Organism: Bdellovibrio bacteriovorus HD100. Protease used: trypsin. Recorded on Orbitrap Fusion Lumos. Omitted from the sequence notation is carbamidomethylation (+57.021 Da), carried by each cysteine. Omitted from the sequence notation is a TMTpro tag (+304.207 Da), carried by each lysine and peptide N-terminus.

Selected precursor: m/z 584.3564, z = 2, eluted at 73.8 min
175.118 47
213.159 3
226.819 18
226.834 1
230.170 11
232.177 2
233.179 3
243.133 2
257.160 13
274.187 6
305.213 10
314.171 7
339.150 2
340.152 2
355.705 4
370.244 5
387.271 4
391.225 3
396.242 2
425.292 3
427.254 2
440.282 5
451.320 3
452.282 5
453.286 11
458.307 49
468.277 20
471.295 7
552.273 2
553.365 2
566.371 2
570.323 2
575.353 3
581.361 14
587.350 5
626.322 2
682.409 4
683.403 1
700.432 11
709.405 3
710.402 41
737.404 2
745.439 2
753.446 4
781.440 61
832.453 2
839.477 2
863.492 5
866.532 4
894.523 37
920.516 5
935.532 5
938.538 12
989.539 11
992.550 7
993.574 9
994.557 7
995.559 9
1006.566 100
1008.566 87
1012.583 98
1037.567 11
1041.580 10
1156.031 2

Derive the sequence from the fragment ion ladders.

The neutral mass is 1166.698 Da for the 2+ precursor at m/z 584.3564.

Reading the y ions from the C-terminus, with water plus a proton (19.018) as the start:
y1 175.118: +156.100 = R
y2 274.187: +99.069 = V
y3 387.271: +113.084 = L/I
y4 458.307: +71.036 = A
y5 587.350: +129.043 = E
y6 700.432: +113.082 = L/I
Beyond the last y ion, up to the whole peptide (MH+): 467.27 = Y with the terminal +304.21

b ladder from the N-terminus, baseline proton = 1.007:
b1 468.277: +467.270 = Y with the terminal +304.21
b2 581.361: +113.084 = L/I
b3 710.402: +129.041 = E
b4 781.440: +71.038 = A
b5 894.523: +113.083 = L/I
What is left from the last b ion to MH+ less water: 255.17 = a mass that would fit R + V

The sequence assigned to this spectrum is YLEALVR, and its computed mass is 1166.698 Da. The ladders do not distinguish L from I.

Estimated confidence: very strong, 99%
Peak assignments:
b4+	781.440
y4+	458.307
y1+	175.118
b3+	710.402
b5+	894.523
b1+	468.277
b2+	581.361
y2-NH3+	257.160
y6+	700.432
whole tag	305.213
internal-LEA	314.171
y2+	274.187
y5+	587.350
a1+	440.282
y3-NH3+	370.244
a3+	682.409
a5+	866.532
a4+	753.446
y3+	387.271
precursor-H2O++	575.353
y5-NH3+	570.323
internal-LEAL	427.254
a2+	553.365
y6-NH3+	683.403